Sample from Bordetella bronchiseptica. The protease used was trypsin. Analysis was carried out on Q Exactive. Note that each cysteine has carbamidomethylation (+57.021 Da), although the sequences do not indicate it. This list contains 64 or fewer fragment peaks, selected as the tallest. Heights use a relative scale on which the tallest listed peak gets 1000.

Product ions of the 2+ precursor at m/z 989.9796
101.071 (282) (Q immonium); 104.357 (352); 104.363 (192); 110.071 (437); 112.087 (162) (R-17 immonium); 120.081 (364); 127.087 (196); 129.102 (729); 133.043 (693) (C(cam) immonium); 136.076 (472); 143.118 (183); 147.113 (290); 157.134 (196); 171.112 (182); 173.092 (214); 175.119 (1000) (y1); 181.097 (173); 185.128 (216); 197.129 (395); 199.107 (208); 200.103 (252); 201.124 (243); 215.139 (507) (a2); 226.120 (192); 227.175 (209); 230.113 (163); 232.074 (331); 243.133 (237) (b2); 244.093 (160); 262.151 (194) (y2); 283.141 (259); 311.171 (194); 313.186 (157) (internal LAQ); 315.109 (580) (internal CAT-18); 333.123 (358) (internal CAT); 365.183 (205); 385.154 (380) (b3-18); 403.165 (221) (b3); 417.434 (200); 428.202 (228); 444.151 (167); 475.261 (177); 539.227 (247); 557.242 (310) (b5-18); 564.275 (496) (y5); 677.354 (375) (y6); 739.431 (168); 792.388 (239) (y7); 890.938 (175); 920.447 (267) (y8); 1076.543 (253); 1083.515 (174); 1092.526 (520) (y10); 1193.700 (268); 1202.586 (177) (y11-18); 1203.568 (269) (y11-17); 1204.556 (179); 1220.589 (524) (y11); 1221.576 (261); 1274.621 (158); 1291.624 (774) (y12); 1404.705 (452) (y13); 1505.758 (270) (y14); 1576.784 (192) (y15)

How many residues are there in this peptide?
Its length is 18 residues.

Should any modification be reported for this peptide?
None.

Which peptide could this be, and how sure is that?
EICATLAQTAQDISSQSR
How sure: 99%

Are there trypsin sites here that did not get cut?
None present.

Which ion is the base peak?
That's y1 at m/z 175.119, in other words the last residue (R), charge 1+.

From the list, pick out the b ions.
b2 and b3.